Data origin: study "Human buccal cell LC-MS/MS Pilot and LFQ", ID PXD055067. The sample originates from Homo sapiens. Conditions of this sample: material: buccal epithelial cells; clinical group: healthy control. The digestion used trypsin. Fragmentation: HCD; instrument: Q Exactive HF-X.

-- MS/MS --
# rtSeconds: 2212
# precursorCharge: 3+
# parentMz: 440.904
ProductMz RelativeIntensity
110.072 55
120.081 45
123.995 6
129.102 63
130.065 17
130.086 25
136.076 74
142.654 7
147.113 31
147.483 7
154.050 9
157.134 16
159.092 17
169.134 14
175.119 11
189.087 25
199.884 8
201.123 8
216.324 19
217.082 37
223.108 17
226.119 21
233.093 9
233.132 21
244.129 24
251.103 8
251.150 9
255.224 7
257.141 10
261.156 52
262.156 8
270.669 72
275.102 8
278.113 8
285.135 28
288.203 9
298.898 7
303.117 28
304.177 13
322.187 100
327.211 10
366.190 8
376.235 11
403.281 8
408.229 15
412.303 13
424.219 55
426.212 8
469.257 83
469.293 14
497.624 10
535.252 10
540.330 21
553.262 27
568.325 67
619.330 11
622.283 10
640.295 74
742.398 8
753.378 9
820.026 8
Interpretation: ALHFVISEYNK
P(correct): 0.99
Other candidates: none
Mods: none | Chemical formula: C62H93N15O17 | Theoretical neutral mass: 1319.6874 Da | Source protein: Cystatin-SA (CST2, P09228) | Position in protein: 47-57 | Protein's organism: Homo sapiens | Observed mass: 1319.690 Da
Marked peaks: y1 at 147.113, y2 at 261.156, y3 at 424.219, y4 at 553.262, y5 at 640.295, y6 at 753.378, b3 at 322.187, b4 at 469.257, b5 at 568.325, y1-H2O at 129.102, y1-NH3 at 130.086, y2-NH3 at 244.129, y4-H2O at 535.252, y5-H2O at 622.283, b3-H2O at 304.177, a2 at 157.134, a5 at 540.330, int SE-CO at 189.087, int IS at 201.123, int SE at 217.082, int LH at 251.150, int HF-CO at 257.141, int YN at 278.113, int HF at 285.135, imm. H at 110.072, imm. F at 120.081, imm. Y at 136.076